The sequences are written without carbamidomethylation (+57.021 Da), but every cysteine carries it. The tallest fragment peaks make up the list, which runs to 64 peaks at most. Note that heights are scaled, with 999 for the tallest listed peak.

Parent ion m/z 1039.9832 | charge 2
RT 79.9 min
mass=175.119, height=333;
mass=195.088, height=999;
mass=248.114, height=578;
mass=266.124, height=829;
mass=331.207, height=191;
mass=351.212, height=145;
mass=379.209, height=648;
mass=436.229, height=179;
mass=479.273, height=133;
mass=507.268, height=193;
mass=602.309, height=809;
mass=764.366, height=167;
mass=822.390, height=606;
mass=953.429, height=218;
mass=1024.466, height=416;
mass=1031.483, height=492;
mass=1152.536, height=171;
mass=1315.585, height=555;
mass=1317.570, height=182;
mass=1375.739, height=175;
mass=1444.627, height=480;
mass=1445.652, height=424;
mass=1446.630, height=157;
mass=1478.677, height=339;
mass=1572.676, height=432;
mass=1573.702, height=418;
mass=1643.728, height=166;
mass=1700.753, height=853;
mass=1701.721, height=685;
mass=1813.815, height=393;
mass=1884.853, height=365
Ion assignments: {"175.119": "y1", "602.309": "y6", "822.390": "y8", "953.429": "y9", "1024.466": "y10", "1152.536": "y11", "1315.585": "y12", "1444.627": "y13", "1572.676": "y14", "1643.728": "y15", "1700.753": "y16", "1813.815": "y17", "1884.853": "y18", "195.088": "b2", "266.124": "b3", "379.209": "b4", "436.229": "b5", "507.268": "b6", "764.366": "b8", "248.114": "b3-H2O", "351.212": "a4", "479.273": "a6"}
Proposed peptide: HGALGAQEYQAMGYPAAGMR
Chance of being right: 99%
PTMs: none; Molecular formula: C89H135N27O27S2; Error: +2.7 ppm; Explained intensity: 76%; Bonds covered: 13 of 19; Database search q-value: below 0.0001; From protein: Glutamate--tRNA ligase 2 (gltX2, Q5LRH2); Position in protein: 244-263; Taxon: Ruegeria pomeroyi; Precursor neutral mass: 2077.952 Da

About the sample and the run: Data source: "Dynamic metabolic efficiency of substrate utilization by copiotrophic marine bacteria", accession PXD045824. The study's record names Alteromonas macleodii and Ruegeria pomeroyi DSS-3. Recorded for this sample: strain: DSS-3; material: cells; medium: acetate. Digestion of the proteins employed trypsin. Recorded on Orbitrap Fusion.